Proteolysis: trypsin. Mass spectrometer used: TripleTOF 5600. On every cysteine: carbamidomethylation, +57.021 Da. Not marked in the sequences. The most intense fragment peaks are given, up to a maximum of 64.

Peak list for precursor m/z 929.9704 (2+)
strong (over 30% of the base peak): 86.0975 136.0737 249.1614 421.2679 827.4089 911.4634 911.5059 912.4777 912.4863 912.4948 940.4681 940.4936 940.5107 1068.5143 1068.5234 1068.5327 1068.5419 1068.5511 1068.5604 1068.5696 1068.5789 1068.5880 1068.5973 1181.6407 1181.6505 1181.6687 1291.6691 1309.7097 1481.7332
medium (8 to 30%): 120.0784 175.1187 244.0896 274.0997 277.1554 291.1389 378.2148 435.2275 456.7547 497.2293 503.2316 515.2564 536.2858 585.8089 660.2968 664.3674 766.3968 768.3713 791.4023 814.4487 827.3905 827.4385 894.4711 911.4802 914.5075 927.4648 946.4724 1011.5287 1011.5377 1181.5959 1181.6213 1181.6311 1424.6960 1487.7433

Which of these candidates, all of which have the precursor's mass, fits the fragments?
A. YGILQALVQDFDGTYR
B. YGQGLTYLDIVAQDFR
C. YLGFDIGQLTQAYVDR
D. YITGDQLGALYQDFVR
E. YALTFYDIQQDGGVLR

D, that is, YITGDQLGALYQDFVR. Matching the b and y ions to the spectrum gives 1 for A, 1 for B, 2 for C, 13 for D and 1 for E.

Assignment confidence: 0.99
Matched peaks: 86.10 immonium L/I, 120.08 immonium F, 136.07 immonium Y, 175.12 y_1, 249.16 a_2, 277.16 b_2, 435.23 b_4, 536.29 y_4, 660.30 b_6-H2O, 791.40 b_7, 827.41 y_6, 940.49 y_7, 1011.53 y_8, 1068.55 y_9, 1181.63 y_10, 1291.67 y_11-H2O, 1309.71 y_11, 1424.70 y_12, 1481.73 y_13